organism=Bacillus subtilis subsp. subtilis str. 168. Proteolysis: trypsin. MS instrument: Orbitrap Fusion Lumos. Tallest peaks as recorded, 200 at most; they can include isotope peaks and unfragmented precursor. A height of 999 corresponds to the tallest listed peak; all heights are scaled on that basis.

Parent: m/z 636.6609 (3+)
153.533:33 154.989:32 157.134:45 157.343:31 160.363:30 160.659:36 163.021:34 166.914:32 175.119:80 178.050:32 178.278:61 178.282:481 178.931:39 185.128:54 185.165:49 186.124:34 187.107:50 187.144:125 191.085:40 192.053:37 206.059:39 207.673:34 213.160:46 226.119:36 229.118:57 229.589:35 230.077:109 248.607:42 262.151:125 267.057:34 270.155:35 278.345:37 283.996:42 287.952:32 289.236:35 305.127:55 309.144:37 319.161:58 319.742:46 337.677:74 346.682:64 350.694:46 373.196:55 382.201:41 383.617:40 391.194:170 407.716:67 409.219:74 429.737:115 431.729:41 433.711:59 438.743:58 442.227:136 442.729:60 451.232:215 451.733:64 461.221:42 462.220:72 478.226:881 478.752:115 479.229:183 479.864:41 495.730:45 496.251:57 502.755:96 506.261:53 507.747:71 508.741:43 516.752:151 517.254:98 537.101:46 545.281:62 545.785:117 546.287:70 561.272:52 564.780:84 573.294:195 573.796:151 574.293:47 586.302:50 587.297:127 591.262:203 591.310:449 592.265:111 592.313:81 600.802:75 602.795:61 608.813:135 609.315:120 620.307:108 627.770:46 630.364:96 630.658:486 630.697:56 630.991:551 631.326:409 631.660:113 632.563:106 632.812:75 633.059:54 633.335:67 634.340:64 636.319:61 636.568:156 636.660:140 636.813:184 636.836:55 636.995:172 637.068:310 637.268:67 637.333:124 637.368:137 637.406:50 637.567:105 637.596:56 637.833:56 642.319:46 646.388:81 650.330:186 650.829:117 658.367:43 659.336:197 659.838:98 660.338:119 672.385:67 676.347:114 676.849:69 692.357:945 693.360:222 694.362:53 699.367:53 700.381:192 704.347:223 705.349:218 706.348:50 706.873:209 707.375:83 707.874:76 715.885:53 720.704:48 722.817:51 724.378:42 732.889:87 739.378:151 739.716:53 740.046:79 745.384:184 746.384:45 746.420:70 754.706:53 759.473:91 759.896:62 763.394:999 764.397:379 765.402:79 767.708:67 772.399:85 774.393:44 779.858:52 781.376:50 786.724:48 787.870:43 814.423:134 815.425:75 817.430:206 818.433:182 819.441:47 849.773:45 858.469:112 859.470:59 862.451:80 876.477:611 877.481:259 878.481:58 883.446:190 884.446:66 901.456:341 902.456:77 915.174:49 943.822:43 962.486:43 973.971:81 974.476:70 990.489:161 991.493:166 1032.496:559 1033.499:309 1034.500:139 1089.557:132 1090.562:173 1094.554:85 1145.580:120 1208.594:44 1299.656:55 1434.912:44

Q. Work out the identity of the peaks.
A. 175.119 is y1, 262.151 is y2, 391.194 is y3, 478.226 is y4, 591.310 is y5, 692.357 is y6, 346.682 is y6++, 763.394 is y7, 382.201 is y7++, 876.477 is y8, 438.743 is y8++, 1094.554 is y10, 1208.594 is y11, 587.297 is b5, 700.381 is b6, 350.694 is b6++, 814.423 is b7, 407.716 is b7++, 901.456 is b8, 451.232 is b8++, 1032.496 is b9, 516.752 is b9++, 1145.580 is b10, 573.294 is b10++, 608.813 is b11++, 659.336 is b12++, 715.885 is b13++, 337.677 is y6-H2O++, 745.384 is y7-H2O, 373.196 is y7-H2O++, 858.469 is y8-H2O, 429.737 is y8-H2O++, 990.489 is y9-NH3, 883.446 is b8-H2O, 442.227 is b8-H2O++, 507.747 is b9-H2O++, 564.780 is b10-NH3++, 1299.656 is b12-H2O, 650.330 is b12-H2O++, 706.873 is b13-H2O++, 672.385 is a6, 630.658 is p-H2O+++, 636.660 is p+++, 157.134 is LA-CO internal, 185.128 is LA internal, 442.729 is b8-H2O++ iso1, 451.733 is b8++ iso1, 479.229 is y4 iso1, 517.254 is b9++ iso1, 573.796 is b10++ iso1, 574.293 is b10++ iso2, 592.313 is y5 iso1, 609.315 is b11++ iso1, 630.991 is p-H2O+++ iso1, 631.326 is p-H2O+++ iso2, 631.660 is p-H2O+++ iso3, 636.995 is p+++ iso1, 637.333 is p+++ iso2, 650.829 is b12-H2O++ iso1, 659.838 is b12++ iso1, 660.338 is b12++ iso2, 693.360 is y6 iso1, 694.362 is y6 iso2, 707.375 is b13-H2O++ iso1, 707.874 is b13-H2O++ iso2, 746.384 is y7-H2O iso1, 764.397 is y7 iso1, 765.402 is y7 iso2, 815.425 is b7 iso1, 859.470 is y8-H2O iso1, 877.481 is y8 iso1, 878.481 is y8 iso2, 884.446 is b8-H2O iso1, 902.456 is b8 iso1, 991.493 is y9-NH3 iso1, 1033.499 is b9 iso1, 1034.500 is b9 iso2

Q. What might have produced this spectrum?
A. GRMEILNSMLATLSESR, very strong

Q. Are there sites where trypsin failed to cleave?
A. Missed after R2; count 1.